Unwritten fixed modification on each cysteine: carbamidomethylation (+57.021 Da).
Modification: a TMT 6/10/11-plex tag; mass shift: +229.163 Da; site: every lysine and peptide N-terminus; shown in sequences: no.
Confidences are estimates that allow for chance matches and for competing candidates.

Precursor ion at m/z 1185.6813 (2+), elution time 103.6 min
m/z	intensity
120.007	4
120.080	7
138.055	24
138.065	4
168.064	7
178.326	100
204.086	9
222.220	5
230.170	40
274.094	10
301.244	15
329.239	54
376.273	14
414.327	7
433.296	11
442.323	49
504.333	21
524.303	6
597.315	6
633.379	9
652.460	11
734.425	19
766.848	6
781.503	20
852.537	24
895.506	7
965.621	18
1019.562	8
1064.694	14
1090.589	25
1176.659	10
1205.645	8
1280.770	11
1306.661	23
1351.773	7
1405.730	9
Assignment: VLPLEALVTDAGEVTEAGK
Reliability: 0.99
Next best: -
Chemical formula: C100[13C]8H182N22[15N]2O34 | Theoretical neutral mass: 2369.3459 Da | Mass error: +0.9 ppm | Species: Homo sapiens | Neutral mass: 2369.348 Da
Assigned peaks:
329.239 → b1
442.323 → b2
230.170 → intact tag
1090.589 → y9
852.537 → b6
1306.661 → y11
504.333 → y3
781.503 → b5
734.425 → y5
965.621 → b7
301.244 → a1
1064.694 → b8
376.273 → y1
652.460 → b4
433.296 → y2
1280.770 → b10
1176.659 → precursor-H2O++
1405.730 → y12
633.379 → y4
1019.562 → y8
414.327 → a2

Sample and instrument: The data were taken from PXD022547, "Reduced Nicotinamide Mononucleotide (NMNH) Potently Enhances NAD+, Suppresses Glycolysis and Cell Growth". Species of origin: Homo sapiens. Proteins extracted in 8 M urea, reduced, alkylated, trypsin digested 14 h, TMT sixplex labelled, pooled, desalted, HPLC fractionated; nano-LC-MS/MS on Orbitrap Fusion Lumos in data-dependent acquisition. Sample conditions: material: cultured cells. The digesting enzyme was trypsin. Instrument = Orbitrap Fusion Lumos; fragmentation = HCD.